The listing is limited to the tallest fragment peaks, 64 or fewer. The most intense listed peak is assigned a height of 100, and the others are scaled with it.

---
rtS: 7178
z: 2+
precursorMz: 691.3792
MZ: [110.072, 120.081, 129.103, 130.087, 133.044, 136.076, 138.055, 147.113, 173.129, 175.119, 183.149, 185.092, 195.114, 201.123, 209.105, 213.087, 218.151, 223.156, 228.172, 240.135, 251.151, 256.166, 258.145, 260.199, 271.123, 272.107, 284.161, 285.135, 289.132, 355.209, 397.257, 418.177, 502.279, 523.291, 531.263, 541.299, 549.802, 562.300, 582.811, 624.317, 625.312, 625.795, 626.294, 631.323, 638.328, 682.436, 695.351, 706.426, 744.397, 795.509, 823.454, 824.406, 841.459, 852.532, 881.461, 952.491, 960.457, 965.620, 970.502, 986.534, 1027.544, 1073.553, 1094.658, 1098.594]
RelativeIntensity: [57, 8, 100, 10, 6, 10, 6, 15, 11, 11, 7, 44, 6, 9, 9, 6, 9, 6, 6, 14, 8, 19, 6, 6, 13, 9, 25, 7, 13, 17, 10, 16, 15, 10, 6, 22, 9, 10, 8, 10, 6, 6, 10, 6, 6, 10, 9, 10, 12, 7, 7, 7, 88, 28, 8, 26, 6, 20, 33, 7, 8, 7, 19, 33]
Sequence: (ac)-AAVKEPLEFHAK
Probability correct: 0.99
Formula: C64H100N16O18
Monoisotopic mass: 1380.7402 Da
Precursor mass error: +2.7 ppm
Bond coverage: 9 of 11
Source protein: CCAAT/enhancer-binding protein zeta (CEBPZ, Q03701)
Protein positions: 2-13
Taxon: Homo sapiens
Assignments: y1-H2O+ at 129.103 | y7+ at 841.459 | H immonium at 110.072 | b2+ at 185.092 | y8+ at 970.502 | y9+ at 1098.594 | y8-H2O+ at 952.491 | b3+ at 284.161 | b5+ at 541.299 | a3+ at 256.166 | y3+ at 355.209 | y1+ at 147.113 | y4+ at 502.279 | KE-H2O internal at 240.135 | PLEFH internal at 624.317 | b5-H2O+ at 523.291 | y1-NH3+ at 130.087 | PLEFHA internal at 695.351 | y2+ at 218.151 | y2-NH3+ at 201.123 | y9++ at 549.802 | HA internal at 209.105 | b9+ at 1027.544 | b10++ at 582.811 | F immonium at 120.081 | y7-H2O+ at 823.454 | FH internal at 285.135 | KE internal at 258.145 | y5+ at 631.323 | VK internal at 228.172
Likely co-fragmented peptide: C(cam)KELGITALHIK (2+), giving y2+ at 260.199 | b2+ at 289.132 | y3+ at 397.257 | b3+ at 418.177 | b4+ at 531.263 | y7+ at 795.509 | y8+ at 852.532 | y9+ at 965.620 | b9+ at 986.534 | y10+ at 1094.658

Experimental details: Organism(s): Homo sapiens. Sample details: material: cell line; strain: PEO1. Protease used: trypsin. Fragmentation = HCD.